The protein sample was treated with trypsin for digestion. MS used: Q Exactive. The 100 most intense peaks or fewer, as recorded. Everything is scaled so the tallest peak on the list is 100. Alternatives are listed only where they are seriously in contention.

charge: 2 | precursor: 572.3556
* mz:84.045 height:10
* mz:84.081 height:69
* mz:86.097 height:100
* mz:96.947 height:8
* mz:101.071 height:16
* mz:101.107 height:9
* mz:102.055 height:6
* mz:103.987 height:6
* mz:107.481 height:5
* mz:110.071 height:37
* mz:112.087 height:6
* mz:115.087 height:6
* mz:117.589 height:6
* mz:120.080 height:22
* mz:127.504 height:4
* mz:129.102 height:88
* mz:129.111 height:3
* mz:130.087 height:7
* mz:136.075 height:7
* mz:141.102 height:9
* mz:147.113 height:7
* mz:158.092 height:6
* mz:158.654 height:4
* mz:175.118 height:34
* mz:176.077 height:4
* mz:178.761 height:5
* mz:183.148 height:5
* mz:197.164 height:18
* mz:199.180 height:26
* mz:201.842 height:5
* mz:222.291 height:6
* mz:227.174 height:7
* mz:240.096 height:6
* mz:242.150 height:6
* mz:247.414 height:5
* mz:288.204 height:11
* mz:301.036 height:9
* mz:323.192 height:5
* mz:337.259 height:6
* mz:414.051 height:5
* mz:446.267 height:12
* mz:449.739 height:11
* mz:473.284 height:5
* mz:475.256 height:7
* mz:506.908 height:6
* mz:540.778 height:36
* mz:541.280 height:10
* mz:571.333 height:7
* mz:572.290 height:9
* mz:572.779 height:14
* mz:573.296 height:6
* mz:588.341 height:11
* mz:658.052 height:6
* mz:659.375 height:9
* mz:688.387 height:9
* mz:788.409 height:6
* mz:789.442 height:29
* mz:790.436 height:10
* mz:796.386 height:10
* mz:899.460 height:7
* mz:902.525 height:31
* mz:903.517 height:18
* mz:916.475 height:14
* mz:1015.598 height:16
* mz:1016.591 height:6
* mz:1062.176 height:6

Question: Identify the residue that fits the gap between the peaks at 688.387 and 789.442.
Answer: That is a gap of 101.055, so it matches threonine (T) (residue mass 101.048).

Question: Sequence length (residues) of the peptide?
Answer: 10 amino acid residues.

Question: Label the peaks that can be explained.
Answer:
m/z 175.118: y1
m/z 288.204: y2
m/z 446.267: y4
m/z 688.387: y6
m/z 789.442: y7
m/z 902.525: y8
m/z 1015.598: y9
m/z 158.092: y1-NH3
m/z 337.259: b3-H2O
m/z 101.107: a1
m/z 84.045: Imm-E-H2O
m/z 84.081: Imm-K-NH3
m/z 86.097: Imm-L/I
m/z 102.055: Imm-E
m/z 112.087: Imm-R-NH3

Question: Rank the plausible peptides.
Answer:
- KLLTLEGTLR | confident

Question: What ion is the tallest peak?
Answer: The signal at m/z 86.097 corresponds to Imm-L/I, namely the immonium ion of leucine or isoleucine.